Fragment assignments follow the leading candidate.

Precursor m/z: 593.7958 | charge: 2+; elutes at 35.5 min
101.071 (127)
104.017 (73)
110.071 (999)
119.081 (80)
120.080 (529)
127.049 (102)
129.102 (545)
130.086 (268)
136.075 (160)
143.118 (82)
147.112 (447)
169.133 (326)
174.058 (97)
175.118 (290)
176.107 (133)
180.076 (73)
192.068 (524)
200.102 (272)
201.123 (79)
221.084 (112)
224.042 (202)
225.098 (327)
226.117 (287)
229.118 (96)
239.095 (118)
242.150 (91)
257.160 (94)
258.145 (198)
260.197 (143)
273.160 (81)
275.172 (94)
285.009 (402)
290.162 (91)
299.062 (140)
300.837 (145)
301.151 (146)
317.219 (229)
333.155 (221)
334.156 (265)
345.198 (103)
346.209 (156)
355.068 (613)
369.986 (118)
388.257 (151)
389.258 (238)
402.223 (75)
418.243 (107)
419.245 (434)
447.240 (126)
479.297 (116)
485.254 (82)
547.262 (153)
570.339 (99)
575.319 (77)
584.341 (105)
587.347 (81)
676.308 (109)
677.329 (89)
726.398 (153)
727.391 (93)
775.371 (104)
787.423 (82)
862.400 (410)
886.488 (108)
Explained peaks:
y1: 175.118
y4: 547.262
y5: 676.308
y6: 775.371
y7: 862.400
b3: 226.117
a2: 101.071
ID: AGPVSVEAWDR
Match probability: 90%
Chemical formula: C52H79N15O17
Share of listed intensity explained: 12%
Bonds covered: 6 of 10
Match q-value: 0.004
Precursor neutral mass: 1185.577 Da

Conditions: Protein digestion was performed with trypsin. Acquisition was done on Q Exactive HF.